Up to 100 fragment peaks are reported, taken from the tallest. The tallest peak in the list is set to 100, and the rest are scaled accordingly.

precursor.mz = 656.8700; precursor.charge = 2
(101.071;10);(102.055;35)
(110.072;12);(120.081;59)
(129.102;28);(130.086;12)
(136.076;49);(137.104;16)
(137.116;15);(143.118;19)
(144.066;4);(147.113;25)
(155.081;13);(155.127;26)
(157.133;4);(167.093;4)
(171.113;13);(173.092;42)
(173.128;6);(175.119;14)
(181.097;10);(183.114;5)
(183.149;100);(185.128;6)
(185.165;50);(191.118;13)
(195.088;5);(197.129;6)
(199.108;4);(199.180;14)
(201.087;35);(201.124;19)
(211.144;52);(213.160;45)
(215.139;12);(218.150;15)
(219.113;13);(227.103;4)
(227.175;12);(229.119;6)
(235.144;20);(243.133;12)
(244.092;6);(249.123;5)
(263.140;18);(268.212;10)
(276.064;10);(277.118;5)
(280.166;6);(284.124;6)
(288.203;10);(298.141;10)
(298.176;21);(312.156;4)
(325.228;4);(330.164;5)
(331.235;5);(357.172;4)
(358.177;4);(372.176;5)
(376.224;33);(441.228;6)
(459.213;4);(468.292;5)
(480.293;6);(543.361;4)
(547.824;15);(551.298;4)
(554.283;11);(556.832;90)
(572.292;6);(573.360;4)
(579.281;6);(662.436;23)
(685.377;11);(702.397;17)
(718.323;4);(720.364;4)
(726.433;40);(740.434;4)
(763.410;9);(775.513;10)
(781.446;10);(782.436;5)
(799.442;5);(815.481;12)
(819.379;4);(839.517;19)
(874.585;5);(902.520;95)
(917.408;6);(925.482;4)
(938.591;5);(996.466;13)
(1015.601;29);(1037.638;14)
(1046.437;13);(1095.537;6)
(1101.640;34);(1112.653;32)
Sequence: AQ[Deamidated]PLSLEELLAK - very strong, 99%
Elemental formula: C59H101N13O20
Bond coverage: 9 of 11
Taxon: Homo sapiens
Precursor neutral mass: 1311.725 Da
Order taken from the database: A1-Q2, E8-L9
Assignments:
* 102.055 = Imm-E
* 129.102 = y_1-H2O
* 130.086 = y_1-NH3
* 147.113 = y_1
* 173.092 = a_2
* 201.087 = b_2
* 201.124 = y_2-NH3
* 218.150 = y_2
* 280.166 = int(PLS-H2O)
* 298.141 = b_3
* 298.176 = int(PLS)
* 312.156 = int(SLE-H2O)
* 330.164 = int(SLE)
* 331.235 = y_3
* 372.176 = int(LEE)
* 547.824 = y_10-H2O²⁺
* 556.832 = y_10²⁺
* 573.360 = y_5
* 685.377 = y_6-NH3
* 702.397 = y_6
* 815.481 = y_7
* 902.520 = y_8
* 1015.601 = y_9
* 1112.653 = y_10

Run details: Sample origin: Homo sapiens. Sample details: material: formalin-fixed paraffin-embedded tumor tissue; clinical group: diffuse large B-cell lymphoma; mixed: patient tumor and super-SILAC cell line standard; extract: tryptic peptides, strong anion exchange fractionation. Digestion: trypsin. Fragmented by HCD.